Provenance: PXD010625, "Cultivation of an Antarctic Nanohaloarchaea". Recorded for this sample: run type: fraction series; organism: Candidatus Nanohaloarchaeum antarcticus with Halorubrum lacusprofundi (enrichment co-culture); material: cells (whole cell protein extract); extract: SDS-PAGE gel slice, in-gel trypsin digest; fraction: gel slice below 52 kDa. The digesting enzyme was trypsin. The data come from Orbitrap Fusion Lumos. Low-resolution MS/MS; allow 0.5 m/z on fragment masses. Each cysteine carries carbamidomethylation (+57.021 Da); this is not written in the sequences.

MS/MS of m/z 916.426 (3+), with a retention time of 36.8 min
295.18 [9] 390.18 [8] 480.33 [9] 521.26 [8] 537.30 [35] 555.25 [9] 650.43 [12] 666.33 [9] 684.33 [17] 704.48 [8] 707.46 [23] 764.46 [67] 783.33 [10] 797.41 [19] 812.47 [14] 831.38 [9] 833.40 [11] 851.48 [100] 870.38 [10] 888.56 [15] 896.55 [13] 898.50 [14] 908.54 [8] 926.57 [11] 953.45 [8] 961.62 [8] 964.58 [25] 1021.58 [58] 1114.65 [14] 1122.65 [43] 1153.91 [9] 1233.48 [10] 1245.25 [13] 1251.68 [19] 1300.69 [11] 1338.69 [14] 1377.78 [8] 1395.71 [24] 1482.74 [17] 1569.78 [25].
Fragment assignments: 480.33 -> y4+, 537.30 -> y5+, 650.43 -> y6+, 707.46 -> y7+, 764.46 -> y8+, 851.48 -> y9+, 964.58 -> y10+, 1021.58 -> y11+, 1122.65 -> y12+, 1251.68 -> y13+, 1338.69 -> y14+, 1395.71 -> y15+, 1482.74 -> y16+, 1569.78 -> y17+, 926.57 -> y20++, 295.18 -> b2+, 555.25 -> b4+, 684.33 -> b5+, 797.41 -> b6+, 896.55 -> b7+, 953.45 -> b8+, 833.40 -> y9-H2O+, 666.33 -> b5-H2O+
Call: YMMEEIVGPQSSGSETGLSGGIGSFAR
How sure: near certain, 99%
Other contenders: none
Elemental formula: C116H183N31O42S2
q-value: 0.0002